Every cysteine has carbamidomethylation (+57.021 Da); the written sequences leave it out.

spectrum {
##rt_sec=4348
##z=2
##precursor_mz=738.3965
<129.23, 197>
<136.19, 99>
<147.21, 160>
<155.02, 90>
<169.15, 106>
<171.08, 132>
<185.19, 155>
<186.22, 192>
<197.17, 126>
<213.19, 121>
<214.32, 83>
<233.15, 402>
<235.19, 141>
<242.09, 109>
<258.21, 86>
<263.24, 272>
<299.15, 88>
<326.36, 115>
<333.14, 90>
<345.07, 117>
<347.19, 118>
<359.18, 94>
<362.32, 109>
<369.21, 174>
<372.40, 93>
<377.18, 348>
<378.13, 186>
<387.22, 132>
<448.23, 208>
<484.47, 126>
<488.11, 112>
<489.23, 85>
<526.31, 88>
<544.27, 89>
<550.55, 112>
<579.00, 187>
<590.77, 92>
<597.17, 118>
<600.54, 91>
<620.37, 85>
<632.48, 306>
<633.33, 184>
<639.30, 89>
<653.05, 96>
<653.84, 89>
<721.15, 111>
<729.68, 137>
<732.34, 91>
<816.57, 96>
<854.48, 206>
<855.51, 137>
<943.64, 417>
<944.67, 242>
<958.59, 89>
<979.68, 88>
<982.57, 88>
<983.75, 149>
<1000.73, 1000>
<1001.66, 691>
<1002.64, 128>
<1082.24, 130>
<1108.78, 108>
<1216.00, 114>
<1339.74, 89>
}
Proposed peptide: FDNVGPTITGSVIR (99%)
Modified residues: none
Chemical formula: C65H106N18O21
Calculated monoisotopic mass: 1474.7780 Da
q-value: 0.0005
From protein: Hexagonally packed intermediate-layer surface protein (hpi, P56867)
Position in protein: 526-539
Organism: Deinococcus radiodurans
Peak assignments: {"y10": 1000.73, "y10 iso1": 1001.66, "y9": 943.64, "b3": 377.18, "y6": 632.48, "b2": 263.24, "y9 iso1": 944.67, "a4": 448.23, "a2": 235.19, "precursor-H2O++": 729.68, "y3": 387.22, "y11++": 550.55, "b3-H2O": 359.18, "y10-H2O": 982.57}

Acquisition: The protease here was trypsin. Ion dissociation was performed by HCD. The fragment scans are low resolution (about ±0.5 m/z).